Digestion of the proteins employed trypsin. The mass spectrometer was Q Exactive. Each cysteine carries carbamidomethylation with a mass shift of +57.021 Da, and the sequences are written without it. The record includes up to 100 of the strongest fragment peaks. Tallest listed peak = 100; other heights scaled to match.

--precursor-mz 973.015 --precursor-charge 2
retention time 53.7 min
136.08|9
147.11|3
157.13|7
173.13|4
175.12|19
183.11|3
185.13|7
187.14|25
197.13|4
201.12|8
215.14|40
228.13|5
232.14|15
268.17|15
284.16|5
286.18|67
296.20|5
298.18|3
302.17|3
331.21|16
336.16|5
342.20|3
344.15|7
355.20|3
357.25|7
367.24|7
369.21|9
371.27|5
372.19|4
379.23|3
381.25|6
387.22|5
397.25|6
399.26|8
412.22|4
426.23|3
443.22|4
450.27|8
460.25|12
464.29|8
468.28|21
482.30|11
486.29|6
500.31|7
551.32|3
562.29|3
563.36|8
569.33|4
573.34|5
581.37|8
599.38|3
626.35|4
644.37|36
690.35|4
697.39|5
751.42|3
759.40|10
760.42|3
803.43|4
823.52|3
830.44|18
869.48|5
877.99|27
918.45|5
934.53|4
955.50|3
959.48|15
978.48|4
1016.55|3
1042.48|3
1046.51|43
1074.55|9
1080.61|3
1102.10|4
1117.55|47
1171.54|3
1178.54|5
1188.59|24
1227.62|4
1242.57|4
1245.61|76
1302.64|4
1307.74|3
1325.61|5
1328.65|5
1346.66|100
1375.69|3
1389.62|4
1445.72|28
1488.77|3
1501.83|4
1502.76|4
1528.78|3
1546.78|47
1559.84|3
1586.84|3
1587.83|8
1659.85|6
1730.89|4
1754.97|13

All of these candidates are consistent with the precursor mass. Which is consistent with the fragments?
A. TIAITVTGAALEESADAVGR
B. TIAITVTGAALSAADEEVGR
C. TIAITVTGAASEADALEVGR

The peptide is TIAITVTGAASEADALEVGR (C). Match counts for b and y ions: 18 for A, 19 for B and 23 for C.

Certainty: 99%
Fragment assignments: y1 = 175.12, y2 = 232.14, y3 = 331.21, y4 = 460.25, y5 = 573.34, y6 = 644.37, y7 = 759.40, y8 = 830.44, y9 = 959.48, y10 = 1046.51, y11 = 1117.55, y12 = 1188.59, y13 = 1245.61, y14 = 1346.66, y15 = 1445.72, y16 = 1546.78, y17 = 1659.85, y18 = 1730.89, b2 = 215.14, b3 = 286.18, b4 = 399.26, b5 = 500.31, b6 = 599.38, y14-H2O = 1328.65, b2-H2O = 197.13, b3-H2O = 268.17, b4-H2O = 381.25, b5-H2O = 482.30, b6-H2O = 581.37, a2 = 187.14, a4 = 371.27, int IA-CO = 157.13, int TV-CO = 173.13, int TV-H2O = 183.11, int IA = 185.13, int TV = 201.12, int TVT-H2O = 284.16, int TVT = 302.17, int LEV = 342.20
Probably co-isolated: LNSGIEVTAYIPGVGHNLQEHSIVLVR [z=3] - b2 = 228.13, b4 = 372.19, y7 = 823.52, y11 = 1307.74, y13 = 1501.83, y16 = 1754.97